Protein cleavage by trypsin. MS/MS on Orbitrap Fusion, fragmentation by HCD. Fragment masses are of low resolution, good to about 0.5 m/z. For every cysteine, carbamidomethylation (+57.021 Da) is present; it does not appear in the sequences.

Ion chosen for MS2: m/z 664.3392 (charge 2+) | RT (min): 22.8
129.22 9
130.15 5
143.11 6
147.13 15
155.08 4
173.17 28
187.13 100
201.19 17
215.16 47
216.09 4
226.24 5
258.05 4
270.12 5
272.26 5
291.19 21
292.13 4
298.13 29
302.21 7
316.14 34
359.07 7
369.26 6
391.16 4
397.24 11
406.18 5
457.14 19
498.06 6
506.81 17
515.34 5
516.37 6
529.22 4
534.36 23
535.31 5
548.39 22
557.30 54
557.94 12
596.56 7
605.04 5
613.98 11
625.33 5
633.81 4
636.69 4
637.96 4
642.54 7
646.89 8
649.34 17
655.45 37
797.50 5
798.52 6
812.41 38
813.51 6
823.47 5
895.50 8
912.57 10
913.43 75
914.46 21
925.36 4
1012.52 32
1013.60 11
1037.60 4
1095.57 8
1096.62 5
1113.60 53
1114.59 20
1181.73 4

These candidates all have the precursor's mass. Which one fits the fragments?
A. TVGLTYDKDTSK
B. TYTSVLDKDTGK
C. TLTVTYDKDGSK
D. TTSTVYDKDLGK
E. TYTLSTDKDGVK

Which one? C, TLTVTYDKDGSK.

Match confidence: very strong, 99%
Ions assigned: 129.22 y(1)-H2O | 147.13 y(1) | 187.13 a(2) | 215.16 b(2) | 291.19 y(3) | 298.13 b(3)-H2O | 316.14 b(3) | 397.24 b(4)-H2O | 406.18 y(4) | 457.14 y(8)^2+ | 506.81 y(9)^2+ | 516.37 b(5) | 534.36 y(5) | 535.31 y(5) iso1 | 557.30 y(10)^2+ | 613.98 y(11)^2+ | 649.34 y(6) | 655.45 precursor-H2O^2+ | 812.41 y(7) | 813.51 y(7) iso1 | 895.50 y(8)-H2O | 913.43 y(8) | 914.46 y(8) iso1 | 1012.52 y(9) | 1013.60 y(9) iso1 | 1037.60 b(9) | 1095.57 y(10)-H2O | 1113.60 y(10) | 1114.59 y(10) iso1 | 1181.73 b(11)